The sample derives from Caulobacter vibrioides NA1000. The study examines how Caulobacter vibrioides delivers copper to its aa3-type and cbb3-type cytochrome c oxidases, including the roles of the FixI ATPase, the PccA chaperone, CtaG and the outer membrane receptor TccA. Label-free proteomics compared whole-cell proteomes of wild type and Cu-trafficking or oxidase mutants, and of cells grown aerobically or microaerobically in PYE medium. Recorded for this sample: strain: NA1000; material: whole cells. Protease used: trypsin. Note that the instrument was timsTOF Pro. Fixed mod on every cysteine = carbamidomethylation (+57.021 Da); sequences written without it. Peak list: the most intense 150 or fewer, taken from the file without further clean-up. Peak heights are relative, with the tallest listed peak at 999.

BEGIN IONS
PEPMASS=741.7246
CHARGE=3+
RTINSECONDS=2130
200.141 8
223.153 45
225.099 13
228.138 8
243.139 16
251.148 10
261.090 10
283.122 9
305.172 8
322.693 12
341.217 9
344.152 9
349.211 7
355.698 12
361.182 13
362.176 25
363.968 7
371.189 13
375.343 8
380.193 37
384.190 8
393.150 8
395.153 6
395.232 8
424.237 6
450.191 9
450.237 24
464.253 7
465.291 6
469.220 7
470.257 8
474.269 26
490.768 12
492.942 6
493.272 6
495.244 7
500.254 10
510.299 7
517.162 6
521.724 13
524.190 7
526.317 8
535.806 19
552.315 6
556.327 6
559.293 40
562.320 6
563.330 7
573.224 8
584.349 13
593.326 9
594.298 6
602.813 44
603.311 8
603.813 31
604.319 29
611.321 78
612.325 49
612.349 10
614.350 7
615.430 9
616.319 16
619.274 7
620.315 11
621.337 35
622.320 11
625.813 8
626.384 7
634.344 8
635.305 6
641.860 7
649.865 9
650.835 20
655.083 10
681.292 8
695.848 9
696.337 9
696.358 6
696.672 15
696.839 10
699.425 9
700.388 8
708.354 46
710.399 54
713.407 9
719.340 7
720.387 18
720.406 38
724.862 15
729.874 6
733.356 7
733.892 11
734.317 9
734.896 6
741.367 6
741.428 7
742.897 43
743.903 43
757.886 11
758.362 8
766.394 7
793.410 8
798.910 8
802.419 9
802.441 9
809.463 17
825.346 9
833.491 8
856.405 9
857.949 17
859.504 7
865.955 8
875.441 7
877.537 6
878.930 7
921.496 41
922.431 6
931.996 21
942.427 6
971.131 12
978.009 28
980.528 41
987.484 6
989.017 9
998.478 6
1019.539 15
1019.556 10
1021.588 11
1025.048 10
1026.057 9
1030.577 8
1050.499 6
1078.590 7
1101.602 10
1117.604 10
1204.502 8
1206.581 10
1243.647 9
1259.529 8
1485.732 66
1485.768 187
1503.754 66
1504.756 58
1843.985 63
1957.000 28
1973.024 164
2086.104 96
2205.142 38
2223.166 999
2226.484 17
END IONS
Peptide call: HIELQVIADSHGNVVHLGER 99%
Modified residues: none; Theoretical neutral mass: 2222.1556 Da; Error: -1.6 ppm; Explained intensity: 66%; Bond coverage: 16 of 19; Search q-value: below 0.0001; From protein: Biotin carboxylase (CCNA_01961, A0A0H3CAS3); Protein positions: 208-227; Species: Caulobacter vibrioides; Observed mass: 2222.152 Da; Residues the ladder does not order: A8-D9, G18-R20
Annotation: 223.15 = a2 | 225.10 = int. SH | 251.15 = b2 | 341.22 = int. LQV | 344.15 = y3-NH3 | 355.70 = y6^2 | 361.18 = y3 | 362.18 = b3-H2O | 380.19 = b3 | 474.27 = y4 | 490.77 = y9^2 | 493.27 = b4 | 559.29 = y10^2 | 593.33 = y5-H2O | 594.30 = y5-NH3 | 602.81 = y11^2 | 603.31 = y11^2 M+1 | 611.32 = y5 | 612.33 = y5 M+1 | 621.34 = b5 | 622.32 = b11^2 | 650.84 = b12^2 | 695.85 = y13^2 | 710.40 = y6 | 720.41 = b6 | 793.41 = y15-NH3^2 | 809.46 = y7 | 833.49 = b7 | 865.96 = y16^2 | 875.44 = b16^2 | 932.00 = b17^2 | 978.01 = y18-H2O^2 | 980.53 = y9 | 1019.54 = b9 | 1117.60 = y10 | 1243.65 = b11 | 1485.77 = y14-H2O | 1503.75 = y14 | 1504.76 = y14 M+1 | 1843.99 = y17 | 1973.02 = y18 | 2086.10 = y19 | 2223.17 = precursor